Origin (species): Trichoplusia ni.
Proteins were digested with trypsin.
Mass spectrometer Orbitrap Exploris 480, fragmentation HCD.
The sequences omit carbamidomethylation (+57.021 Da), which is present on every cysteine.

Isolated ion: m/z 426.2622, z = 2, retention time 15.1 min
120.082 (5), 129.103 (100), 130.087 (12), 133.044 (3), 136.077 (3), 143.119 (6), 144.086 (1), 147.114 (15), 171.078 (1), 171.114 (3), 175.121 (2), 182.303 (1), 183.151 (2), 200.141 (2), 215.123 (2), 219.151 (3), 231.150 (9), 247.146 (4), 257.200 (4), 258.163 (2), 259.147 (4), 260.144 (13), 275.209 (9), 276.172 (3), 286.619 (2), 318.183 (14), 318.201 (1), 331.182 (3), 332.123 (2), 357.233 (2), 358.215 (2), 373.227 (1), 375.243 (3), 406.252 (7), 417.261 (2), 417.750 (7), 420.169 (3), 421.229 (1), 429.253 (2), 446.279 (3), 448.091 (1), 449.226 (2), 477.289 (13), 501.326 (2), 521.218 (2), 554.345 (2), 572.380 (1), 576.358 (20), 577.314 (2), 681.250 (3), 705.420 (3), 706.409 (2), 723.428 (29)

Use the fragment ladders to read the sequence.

A precursor at m/z 426.2622 with charge 2+ means a neutral mass of 850.510 Da.

Starting from water plus a proton (19.018), the y series reads from the C-terminus:
y1 147.114: +128.096 = K
y2 275.209: +128.095 = K
y3 406.252: +131.043 = M
y4 477.289: +71.037 = A
y5 576.358: +99.069 = V
y6 723.428: +147.070 = F
Gap from the last y ion to MH+: 128.09 = K

b series read N-terminus first; origin at a proton (1.007):
b2 276.172: +275.165 = possibly F + K
b3 375.243: +99.071 = V
b4 446.279: +71.036 = A
b5 577.314: +131.035 = M
b6 705.420: +128.106 = K
MH+ less water exceeds the last b ion by 128.09, corresponding to K

The spectrum is assigned to KFVAMKK, calculated mass 850.510 Da.

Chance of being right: 0.99
Fragment annotation:
120.082 → imm. F
129.103 → y1-H2O
130.087 → y1-NH3
143.119 → internal-VA-CO
147.114 → y1
171.114 → internal-VA
219.151 → internal-FV-CO
247.146 → internal-FV
257.200 → y2-H2O
258.163 → b2-H2O
259.147 → b2-NH3
260.144 → internal-MK
275.209 → y2
276.172 → b2
318.183 → internal-FVA
331.182 → internal-AMK
357.233 → b3-H2O
358.215 → b3-NH3
375.243 → b3
406.252 → y3
417.261 → prec-H2O++
417.750 → prec-NH3++
429.253 → b4-NH3
446.279 → b4
449.226 → internal-FVAM
477.289 → y4
576.358 → y5
577.314 → b5
705.420 → b6
723.428 → y6